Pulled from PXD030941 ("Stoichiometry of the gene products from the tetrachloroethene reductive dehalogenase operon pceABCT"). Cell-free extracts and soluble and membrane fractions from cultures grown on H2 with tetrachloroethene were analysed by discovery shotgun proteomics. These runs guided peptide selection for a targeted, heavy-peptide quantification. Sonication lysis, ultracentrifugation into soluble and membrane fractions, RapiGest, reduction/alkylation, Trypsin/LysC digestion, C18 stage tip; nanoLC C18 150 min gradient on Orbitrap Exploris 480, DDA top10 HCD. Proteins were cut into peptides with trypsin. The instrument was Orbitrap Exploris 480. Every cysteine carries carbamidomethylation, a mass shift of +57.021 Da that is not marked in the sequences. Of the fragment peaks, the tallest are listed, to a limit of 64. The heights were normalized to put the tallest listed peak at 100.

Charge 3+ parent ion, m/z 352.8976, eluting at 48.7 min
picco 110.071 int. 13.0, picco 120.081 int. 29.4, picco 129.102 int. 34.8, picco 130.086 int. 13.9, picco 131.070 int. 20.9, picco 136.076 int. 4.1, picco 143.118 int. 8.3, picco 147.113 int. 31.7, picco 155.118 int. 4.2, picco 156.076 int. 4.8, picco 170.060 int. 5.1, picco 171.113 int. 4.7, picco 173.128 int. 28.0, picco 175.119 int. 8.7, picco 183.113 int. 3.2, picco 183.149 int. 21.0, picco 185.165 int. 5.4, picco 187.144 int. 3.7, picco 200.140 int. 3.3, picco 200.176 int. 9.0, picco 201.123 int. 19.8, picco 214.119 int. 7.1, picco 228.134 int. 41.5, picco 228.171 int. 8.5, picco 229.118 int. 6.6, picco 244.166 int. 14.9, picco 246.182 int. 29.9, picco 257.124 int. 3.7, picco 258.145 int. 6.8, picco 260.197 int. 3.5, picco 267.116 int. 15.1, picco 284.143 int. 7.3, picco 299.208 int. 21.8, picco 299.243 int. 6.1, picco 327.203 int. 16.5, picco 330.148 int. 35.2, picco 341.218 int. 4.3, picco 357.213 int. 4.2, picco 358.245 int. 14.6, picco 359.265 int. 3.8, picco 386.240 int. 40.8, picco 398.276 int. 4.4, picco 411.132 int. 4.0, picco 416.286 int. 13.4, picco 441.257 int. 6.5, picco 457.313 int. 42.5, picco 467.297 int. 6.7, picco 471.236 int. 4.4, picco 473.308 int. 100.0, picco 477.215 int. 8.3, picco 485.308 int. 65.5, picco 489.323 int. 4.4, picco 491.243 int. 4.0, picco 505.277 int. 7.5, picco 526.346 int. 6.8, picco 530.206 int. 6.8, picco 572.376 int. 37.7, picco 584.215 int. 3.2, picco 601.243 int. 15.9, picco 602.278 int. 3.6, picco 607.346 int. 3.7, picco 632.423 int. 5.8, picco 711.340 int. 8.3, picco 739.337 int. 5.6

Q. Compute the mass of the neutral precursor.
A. The m/z less the proton mass (1.00728), all multiplied by 3, is 1055.671 Da.

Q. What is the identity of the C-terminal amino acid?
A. K = lysine.

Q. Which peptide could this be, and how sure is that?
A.
1. KVSAVVGGLVK: very high

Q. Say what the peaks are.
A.
m/z 473.308: y5
m/z 485.308: b5
m/z 457.313: a5
m/z 228.134: int(GGL)
m/z 386.240: b4
m/z 572.376: y6
m/z 129.102: y1-H2O
m/z 147.113: y1
m/z 246.182: y2
m/z 327.203: int(AVVG)
m/z 358.245: a4
m/z 130.086: y1-NH3
m/z 416.286: y4
m/z 200.176: a2
m/z 228.171: b2
m/z 214.119: int(VGG)
m/z 258.145: int(VSA)
m/z 467.297: b5-H2O
m/z 398.276: y4-H2O
m/z 357.213: int(VSAV)
m/z 359.265: y3

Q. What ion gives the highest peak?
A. The peak at m/z 473.308 is the ion y5, which here means the last 5 residues (GGLVK), charge 1+.

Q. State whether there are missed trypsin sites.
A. The enzyme failed to cut after K1, giving a count of 1.

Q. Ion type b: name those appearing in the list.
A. b2, b4 and b5.